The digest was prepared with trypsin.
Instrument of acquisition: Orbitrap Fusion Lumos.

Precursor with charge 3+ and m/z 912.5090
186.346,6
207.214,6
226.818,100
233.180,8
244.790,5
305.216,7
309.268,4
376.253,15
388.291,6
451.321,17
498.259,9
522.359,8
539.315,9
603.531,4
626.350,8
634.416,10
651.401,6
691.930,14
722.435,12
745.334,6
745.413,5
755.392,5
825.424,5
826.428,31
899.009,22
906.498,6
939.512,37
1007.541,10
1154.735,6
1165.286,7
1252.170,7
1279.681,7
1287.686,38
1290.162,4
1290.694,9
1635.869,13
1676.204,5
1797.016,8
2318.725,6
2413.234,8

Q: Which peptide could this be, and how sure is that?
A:
1. [TMTpro]-AYSAELPAMDDLK[TMTpro]AEAK[TMTpro] (very strong)

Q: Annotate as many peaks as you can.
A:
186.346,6 [n/a]
207.214,6 [n/a]
226.818,100 [n/a]
233.180,8 [n/a]
244.790,5 [n/a]
305.216,7 [intact tag]
309.268,4 [n/a]
376.253,15 [b1]
388.291,6 [n/a]
451.321,17 [y1]
498.259,9 [n/a]
522.359,8 [y2]
539.315,9 [b2]
603.531,4 [n/a]
626.350,8 [b3]
634.416,10 [y6++]
651.401,6 [y3]
691.930,14 [y7++]
722.435,12 [y4]
745.334,6 [n/a]
745.413,5 [n/a]
755.392,5 [n/a]
825.424,5 [n/a]
826.428,31 [b5]
899.009,22 [y11++]
906.498,6 [parent-H2O+++]
939.512,37 [b6]
1007.541,10 [b13++]
1154.735,6 [y5]
1165.286,7 [n/a]
1252.170,7 [n/a]
1279.681,7 [n/a]
1287.686,38 [n/a]
1290.162,4 [n/a]
1290.694,9 [n/a]
1635.869,13 [n/a]
1676.204,5 [n/a]
1797.016,8 [y11]
2318.725,6 [n/a]
2413.234,8 [n/a]

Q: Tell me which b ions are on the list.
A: b1, b2, b3, b5, b6 and b13.